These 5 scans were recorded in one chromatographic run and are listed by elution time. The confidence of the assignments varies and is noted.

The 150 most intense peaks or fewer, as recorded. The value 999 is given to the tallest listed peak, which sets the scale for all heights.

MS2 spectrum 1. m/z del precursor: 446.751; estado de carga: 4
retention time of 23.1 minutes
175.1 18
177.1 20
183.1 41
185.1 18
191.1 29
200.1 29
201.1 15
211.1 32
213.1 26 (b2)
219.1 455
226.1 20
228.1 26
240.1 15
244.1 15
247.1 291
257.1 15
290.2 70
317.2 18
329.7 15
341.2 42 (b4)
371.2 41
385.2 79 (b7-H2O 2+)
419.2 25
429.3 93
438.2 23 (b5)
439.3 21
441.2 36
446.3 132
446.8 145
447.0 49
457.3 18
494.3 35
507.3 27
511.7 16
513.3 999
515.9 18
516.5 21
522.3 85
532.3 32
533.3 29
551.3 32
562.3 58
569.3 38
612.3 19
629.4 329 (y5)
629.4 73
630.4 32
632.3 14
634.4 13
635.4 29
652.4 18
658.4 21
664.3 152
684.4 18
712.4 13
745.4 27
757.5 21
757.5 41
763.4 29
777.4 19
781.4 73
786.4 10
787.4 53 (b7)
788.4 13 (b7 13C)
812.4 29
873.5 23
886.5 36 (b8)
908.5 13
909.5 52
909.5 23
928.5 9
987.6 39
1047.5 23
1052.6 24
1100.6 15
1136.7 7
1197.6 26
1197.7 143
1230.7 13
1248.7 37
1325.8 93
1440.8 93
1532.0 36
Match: VIGAPWYVRIDPNRK
How sure: 75%
Precursor neutral mass: 1782.975 Da

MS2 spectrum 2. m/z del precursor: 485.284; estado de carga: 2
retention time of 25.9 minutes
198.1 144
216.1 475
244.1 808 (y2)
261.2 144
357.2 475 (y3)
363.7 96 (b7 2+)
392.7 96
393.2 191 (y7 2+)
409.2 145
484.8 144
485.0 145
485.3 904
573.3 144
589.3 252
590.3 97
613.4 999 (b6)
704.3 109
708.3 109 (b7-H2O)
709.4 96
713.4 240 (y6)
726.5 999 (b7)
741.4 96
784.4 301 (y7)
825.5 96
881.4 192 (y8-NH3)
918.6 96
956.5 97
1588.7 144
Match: ANALDKLPK
How sure: 95%
Modified residues: none
Bonds covered: 4 of 8
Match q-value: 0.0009
Precursor neutral mass: 968.553 Da

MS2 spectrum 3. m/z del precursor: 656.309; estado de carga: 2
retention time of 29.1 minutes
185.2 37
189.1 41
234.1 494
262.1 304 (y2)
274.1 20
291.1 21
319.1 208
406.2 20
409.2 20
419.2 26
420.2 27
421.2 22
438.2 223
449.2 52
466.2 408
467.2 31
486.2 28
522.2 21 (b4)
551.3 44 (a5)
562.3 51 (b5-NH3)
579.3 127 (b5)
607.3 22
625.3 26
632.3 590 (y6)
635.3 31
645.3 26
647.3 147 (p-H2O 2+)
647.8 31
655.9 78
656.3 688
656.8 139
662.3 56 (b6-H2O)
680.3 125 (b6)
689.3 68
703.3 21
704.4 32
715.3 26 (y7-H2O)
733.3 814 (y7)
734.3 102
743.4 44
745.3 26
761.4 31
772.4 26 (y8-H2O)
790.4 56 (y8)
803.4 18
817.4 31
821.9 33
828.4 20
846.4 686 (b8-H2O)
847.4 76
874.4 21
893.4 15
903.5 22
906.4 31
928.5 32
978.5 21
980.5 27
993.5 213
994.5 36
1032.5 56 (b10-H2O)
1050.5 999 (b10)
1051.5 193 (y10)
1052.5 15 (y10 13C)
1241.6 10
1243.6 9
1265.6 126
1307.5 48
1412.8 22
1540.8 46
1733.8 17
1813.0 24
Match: M[Oxidation]LFNGTALADDK
How sure: 90%
Modified residues: oxidation on M1
Bonds covered: 5 of 11
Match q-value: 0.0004
Precursor neutral mass: 1310.603 Da

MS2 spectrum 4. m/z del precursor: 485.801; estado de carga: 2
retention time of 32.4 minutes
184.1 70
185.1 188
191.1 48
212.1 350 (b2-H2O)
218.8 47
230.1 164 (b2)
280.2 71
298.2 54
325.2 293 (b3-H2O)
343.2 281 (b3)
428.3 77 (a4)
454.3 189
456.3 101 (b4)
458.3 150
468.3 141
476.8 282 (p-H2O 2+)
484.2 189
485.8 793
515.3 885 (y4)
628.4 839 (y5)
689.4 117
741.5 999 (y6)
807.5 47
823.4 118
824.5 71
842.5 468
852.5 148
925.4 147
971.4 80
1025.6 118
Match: NDLLVKLR
How sure: 40%
Competing matches: NDLLVKIR (40%)
The I/L forms fit the peaks equally well.
Precursor neutral mass: 969.587 Da

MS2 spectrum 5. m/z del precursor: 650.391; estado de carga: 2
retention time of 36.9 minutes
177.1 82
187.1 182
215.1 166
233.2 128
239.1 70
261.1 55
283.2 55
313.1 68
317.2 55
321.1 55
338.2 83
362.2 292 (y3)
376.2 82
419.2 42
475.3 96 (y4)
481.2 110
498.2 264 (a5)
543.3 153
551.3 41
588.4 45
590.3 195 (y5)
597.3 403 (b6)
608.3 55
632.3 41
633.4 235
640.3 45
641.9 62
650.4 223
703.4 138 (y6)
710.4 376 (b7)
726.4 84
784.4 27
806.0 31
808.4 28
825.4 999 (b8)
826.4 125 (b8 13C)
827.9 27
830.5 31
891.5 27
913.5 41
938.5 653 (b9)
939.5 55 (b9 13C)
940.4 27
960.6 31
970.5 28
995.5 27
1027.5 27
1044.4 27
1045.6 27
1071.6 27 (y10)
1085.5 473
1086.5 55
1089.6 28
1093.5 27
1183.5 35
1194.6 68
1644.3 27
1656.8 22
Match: DLLLAAIDIKSK
How sure: 90%
Modified residues: none
Bonds covered: 5 of 11
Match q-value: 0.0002
Precursor neutral mass: 1298.767 Da

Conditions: The sample was obtained from Klebsiella pneumoniae subsp. pneumoniae KP5-1. Shotgun proteomics of clinical Klebsiella pneumoniae isolates, comparing isolates that produce extended-spectrum beta-lactamase (ESBL) with non-producers. Proteins reduced with DTT, alkylated with iodoacetamide and digested overnight with trypsin at 37°C; analysed by shotgun LC-MS/MS on a TripleTOF 5600. Proteins were subjected to digestion with trypsin. Instrument: TripleTOF 5600. Expect fragment mass errors of up to 0.5 m/z.